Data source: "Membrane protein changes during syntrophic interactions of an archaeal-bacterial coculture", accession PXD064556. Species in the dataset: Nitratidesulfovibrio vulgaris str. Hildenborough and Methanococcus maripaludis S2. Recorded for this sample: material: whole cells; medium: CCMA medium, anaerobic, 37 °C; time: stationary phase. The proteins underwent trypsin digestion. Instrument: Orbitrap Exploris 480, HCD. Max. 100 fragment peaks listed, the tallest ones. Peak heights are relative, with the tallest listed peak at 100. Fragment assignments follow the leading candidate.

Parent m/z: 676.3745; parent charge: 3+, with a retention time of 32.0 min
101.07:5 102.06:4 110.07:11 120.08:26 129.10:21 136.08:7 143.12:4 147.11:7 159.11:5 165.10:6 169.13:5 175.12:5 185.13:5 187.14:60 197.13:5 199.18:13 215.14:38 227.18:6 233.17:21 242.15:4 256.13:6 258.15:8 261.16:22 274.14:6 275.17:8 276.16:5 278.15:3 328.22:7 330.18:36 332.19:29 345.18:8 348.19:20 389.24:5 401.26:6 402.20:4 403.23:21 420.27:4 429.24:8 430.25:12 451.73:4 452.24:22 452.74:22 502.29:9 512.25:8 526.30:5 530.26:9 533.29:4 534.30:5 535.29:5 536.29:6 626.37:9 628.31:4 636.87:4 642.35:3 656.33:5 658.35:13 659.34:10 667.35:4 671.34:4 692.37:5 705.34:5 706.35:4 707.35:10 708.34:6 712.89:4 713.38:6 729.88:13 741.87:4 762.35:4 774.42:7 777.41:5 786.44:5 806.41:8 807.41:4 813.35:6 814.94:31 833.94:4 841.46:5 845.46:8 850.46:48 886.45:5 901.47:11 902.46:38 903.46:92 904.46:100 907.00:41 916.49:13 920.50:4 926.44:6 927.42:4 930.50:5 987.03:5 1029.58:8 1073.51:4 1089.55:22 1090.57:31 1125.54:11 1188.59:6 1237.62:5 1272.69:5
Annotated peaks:
imm(E)	102.06
imm(H)	110.07
imm(F)	120.08
y1-H2O	129.10
y1	147.11
a2	187.14
b2-H2O	197.13
b2	215.14
int. IAG	242.15
y2-H2O	258.15
y2	276.16
b3	328.22
y3	389.24
y4	526.30
y12-H2O++	692.37
y13++	729.88
y6	774.42
y14++	786.44
y15++	814.94
y16-H2O++	841.46
y7	845.46
y16++	850.46
y17++	907.00
y8	916.49
y9	1029.58
y11	1272.69
Plausible peptides:
  TLIAGIGEDKLAATFHIEK (high, 90%)
Chemical formula: C92H151N23O28; Calculated mass: 2026.1099 Da; Mass error: -4.1 ppm; Bonds covered: 14 of 18; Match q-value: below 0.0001; From protein: High-molecular-weight cytochrome c (hmcA, P24092); Position in protein: 455-473; Species: Nitratidesulfovibrio vulgaris